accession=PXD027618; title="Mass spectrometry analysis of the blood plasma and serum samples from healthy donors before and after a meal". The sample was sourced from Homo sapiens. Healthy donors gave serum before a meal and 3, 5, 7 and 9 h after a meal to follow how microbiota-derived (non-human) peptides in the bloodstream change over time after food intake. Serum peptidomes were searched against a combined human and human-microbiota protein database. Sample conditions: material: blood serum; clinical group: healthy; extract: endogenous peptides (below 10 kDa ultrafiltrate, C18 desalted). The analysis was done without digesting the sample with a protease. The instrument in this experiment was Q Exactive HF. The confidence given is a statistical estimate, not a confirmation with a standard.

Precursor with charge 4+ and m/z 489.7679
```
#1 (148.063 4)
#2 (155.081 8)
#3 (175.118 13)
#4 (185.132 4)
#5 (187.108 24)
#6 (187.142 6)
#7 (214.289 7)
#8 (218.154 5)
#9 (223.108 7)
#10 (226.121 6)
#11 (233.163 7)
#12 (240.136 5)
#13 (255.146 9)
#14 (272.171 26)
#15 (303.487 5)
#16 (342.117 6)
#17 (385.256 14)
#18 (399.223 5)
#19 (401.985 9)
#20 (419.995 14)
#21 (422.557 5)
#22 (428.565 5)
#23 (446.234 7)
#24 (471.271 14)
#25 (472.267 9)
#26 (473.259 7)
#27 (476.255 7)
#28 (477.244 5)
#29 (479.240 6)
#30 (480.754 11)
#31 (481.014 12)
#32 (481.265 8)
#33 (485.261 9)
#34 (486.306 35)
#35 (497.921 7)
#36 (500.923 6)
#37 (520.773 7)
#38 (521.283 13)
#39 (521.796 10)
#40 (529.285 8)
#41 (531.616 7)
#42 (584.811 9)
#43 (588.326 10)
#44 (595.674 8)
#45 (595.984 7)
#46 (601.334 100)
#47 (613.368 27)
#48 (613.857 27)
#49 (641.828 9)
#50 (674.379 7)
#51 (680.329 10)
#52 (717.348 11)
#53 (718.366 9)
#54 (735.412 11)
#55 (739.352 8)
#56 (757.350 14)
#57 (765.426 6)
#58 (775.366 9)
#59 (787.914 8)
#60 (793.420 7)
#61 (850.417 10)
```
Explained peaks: [(175.118, "y1"), (272.171, "y2"), (385.256, "y3"), (486.306, "y4"), (674.379, "y6"), (520.773, "b8++"), (584.811, "b9++"), (641.828, "b10++"), (255.146, "y2-NH3"), (485.261, "parent-H2O++++")]
Peptide call: ESVRRPWEKNSTTLPR (fairly confident)
Monoisotopic mass: 1955.0337 Da
Backbone bonds with an ion: 7 of 15
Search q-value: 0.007
Protein's organism: Homo sapiens